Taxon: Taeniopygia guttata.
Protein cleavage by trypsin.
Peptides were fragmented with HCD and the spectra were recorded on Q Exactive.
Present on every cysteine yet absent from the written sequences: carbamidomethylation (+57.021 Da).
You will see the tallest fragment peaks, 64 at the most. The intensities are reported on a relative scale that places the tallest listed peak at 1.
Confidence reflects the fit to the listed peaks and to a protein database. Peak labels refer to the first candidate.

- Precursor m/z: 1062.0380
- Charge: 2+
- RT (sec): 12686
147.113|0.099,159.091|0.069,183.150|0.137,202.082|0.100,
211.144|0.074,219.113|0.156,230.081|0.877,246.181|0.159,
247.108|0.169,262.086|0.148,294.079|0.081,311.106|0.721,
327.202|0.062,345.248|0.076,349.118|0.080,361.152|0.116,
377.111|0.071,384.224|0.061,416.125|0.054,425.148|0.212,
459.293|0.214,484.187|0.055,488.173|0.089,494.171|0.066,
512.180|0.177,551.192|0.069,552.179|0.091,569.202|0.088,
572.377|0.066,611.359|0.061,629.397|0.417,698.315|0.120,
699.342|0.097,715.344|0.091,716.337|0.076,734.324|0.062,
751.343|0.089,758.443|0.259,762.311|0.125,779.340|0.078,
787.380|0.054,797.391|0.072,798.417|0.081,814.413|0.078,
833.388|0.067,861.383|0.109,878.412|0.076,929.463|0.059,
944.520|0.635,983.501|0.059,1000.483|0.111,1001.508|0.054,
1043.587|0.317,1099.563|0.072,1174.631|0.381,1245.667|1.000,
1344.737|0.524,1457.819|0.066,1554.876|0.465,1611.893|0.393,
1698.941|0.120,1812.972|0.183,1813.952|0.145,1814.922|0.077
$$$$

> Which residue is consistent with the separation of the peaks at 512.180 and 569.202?
The peaks are 57.022 apart, matching glycine (G) with residue mass 57.021.

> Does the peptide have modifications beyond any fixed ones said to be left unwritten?
Yes. Reportable: oxidation on M2.

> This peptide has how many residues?
19 amino acid residues.

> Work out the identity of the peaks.
y1 147.113, immonium W 159.091, PI-CO internal 183.150, NS internal 202.082, PI internal 211.144, y2 246.181, b2-CH4SO 247.108, M[Oxidation]N internal 262.086, b2 311.106, LNV internal 327.202, y3 345.248, M[Oxidation]NS internal 349.118, b3-CH4SO 361.152, GLNV internal 384.224, b3 425.148, y4 459.293, a4 484.187, b4-H2O 494.171, b4 512.180, b5-H2O 551.192, b5-NH3 552.179, b5 569.202, y5 572.377, PIVAMV internal 611.359, y6 629.397, b7-CH4SO 715.344, a7 751.343, y7 758.443, b7-NH3 762.311, b7 779.340, b8-CH4SO 814.413, b8-NH3 861.383, b8 878.412, y8 944.520, y9 1043.587, y10 1174.631, y11 1245.667, y12 1344.737, y13 1457.819, y14 1554.876, y15 1611.893, y17 1812.972

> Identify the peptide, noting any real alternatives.
YM[Oxidation]NSGPIVAMVWEGLNVVK
Confidence: very strong
Next best: nothing close